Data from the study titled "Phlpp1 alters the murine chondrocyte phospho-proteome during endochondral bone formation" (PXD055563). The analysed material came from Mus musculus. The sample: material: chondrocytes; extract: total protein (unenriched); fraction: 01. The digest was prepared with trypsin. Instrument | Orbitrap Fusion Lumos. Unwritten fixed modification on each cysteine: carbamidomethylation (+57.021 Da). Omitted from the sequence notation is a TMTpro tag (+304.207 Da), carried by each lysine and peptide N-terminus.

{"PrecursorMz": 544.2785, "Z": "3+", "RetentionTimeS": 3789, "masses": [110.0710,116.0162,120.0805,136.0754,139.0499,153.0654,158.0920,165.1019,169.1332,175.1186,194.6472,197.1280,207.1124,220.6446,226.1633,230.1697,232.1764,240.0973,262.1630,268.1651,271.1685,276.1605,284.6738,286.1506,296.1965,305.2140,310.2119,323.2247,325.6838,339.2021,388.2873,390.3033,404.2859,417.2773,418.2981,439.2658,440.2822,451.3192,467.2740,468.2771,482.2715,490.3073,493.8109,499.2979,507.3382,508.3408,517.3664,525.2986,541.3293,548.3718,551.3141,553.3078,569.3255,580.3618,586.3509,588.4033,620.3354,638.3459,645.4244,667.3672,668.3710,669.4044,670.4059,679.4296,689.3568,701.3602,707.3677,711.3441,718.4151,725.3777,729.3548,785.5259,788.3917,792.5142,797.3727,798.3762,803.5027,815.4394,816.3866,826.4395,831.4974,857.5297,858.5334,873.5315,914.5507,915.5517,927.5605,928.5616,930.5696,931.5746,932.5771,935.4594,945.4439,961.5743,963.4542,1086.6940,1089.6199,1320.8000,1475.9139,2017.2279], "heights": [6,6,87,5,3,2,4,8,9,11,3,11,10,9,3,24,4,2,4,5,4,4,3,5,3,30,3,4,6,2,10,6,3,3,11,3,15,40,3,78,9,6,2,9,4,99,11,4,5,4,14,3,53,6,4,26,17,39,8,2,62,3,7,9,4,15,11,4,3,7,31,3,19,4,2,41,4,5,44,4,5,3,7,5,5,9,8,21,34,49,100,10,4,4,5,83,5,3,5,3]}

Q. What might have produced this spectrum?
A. {"YTCSFCGK": "99%"}

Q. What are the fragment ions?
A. 451.3192 (y1) | 226.1633 (y1(2+)) | 508.3408 (y2) | 668.3710 (y3) | 815.4394 (y4) | 468.2771 (b1) | 569.3255 (b2) | 729.3548 (b3) | 816.3866 (b4) | 963.4542 (b5) | 551.3141 (b2-H2O) | 711.3441 (b3-H2O) | 798.3762 (b4-H2O) | 945.4439 (b5-H2O) | 440.2822 (a1) | 541.3293 (a2) | 701.3602 (a3) | 788.3917 (a4) | 935.4594 (a5) | 120.0805 (imm(F)) | 136.0754 (imm(Y)) | 305.2140 (whole tag)

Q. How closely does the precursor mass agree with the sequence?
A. The expected m/z is 544.2786, making the error -0.2 ppm.

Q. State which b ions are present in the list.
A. b1, b2, b3, b4 and b5.

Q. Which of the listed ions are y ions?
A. y1, y2, y3 and y4.